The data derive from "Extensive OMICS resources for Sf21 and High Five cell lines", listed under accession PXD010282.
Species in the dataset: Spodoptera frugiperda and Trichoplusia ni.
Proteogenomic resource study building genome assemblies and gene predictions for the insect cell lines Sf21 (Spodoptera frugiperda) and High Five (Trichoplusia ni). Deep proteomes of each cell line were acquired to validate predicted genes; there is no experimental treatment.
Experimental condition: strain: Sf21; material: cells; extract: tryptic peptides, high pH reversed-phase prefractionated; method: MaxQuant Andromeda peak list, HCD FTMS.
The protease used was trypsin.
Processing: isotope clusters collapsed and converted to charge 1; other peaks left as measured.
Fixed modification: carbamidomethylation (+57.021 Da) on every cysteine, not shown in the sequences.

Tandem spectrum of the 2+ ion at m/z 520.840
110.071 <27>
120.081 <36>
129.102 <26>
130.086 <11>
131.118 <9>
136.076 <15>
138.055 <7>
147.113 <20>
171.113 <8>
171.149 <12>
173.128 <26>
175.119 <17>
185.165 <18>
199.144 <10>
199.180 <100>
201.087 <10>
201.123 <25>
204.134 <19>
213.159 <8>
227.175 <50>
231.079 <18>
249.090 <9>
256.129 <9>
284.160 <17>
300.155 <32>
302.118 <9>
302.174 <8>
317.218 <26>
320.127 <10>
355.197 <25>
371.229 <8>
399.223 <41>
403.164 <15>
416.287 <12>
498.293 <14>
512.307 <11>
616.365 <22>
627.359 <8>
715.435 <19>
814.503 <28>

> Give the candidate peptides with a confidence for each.
IIVVAEVIGK [99%]

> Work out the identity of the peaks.
y1 147.11; y2 204.13; y3 317.22; y4 416.29; y6 616.37; y7 715.44; y8 814.50; b2 227.18; y1-H2O 129.10; y1-NH3 130.09; a2 199.18; internal VAE 300.16; internal VVAE 399.22

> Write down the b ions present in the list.
b2.

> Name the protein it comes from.
TBC domain-containing protein kinase-like protein (LOC118263336, A0A9R0E9G3, Spodoptera frugiperda), residues 69 to 78 (shared; other genes: 3).